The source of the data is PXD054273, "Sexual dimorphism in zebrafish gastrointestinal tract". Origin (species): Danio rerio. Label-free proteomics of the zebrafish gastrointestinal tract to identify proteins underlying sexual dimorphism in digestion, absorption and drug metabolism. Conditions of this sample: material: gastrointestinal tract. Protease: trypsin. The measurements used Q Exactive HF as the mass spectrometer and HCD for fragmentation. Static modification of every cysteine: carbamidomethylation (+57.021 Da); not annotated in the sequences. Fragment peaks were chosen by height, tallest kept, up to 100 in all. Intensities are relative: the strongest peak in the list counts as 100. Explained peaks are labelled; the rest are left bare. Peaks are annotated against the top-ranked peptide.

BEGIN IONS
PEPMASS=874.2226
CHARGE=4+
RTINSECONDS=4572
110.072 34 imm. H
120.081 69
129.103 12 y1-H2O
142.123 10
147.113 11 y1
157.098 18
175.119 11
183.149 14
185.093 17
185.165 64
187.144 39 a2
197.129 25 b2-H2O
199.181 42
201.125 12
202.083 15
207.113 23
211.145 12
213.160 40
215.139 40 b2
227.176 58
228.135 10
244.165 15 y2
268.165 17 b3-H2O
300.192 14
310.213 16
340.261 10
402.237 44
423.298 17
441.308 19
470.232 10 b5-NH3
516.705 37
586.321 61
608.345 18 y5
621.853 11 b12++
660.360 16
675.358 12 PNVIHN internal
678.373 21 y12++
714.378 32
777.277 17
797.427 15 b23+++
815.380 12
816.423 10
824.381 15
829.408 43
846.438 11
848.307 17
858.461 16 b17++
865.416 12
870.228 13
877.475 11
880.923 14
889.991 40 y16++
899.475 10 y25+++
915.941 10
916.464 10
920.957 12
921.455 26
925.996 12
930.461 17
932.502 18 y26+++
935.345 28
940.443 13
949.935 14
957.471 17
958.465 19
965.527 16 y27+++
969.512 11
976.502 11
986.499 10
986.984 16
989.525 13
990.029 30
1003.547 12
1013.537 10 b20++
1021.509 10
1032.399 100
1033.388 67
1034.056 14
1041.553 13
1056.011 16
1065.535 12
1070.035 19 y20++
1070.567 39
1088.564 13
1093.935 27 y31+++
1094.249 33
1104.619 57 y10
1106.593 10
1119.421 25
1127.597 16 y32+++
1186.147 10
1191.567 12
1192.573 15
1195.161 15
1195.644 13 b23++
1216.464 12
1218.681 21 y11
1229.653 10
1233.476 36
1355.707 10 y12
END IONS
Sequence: LTASNLVVHLGHLSTGDPNVIHNPASQIINHPK [probable]
Elemental formula: C154H249N47O46
Theoretical neutral mass: 3492.8590 Da
Error: +0.7 ppm
Matched intensity: 26%
Bonds covered: 15 of 32
Protein: Uncharacterized protein isoform X1 (zgc:153968, A0AB32TFP4)
Location: 85-117
Observed mass: 3492.861 Da
Order taken from the database: A3-L6, H9-H12, S14-D17, P18-V20, P24-I28, I29-H31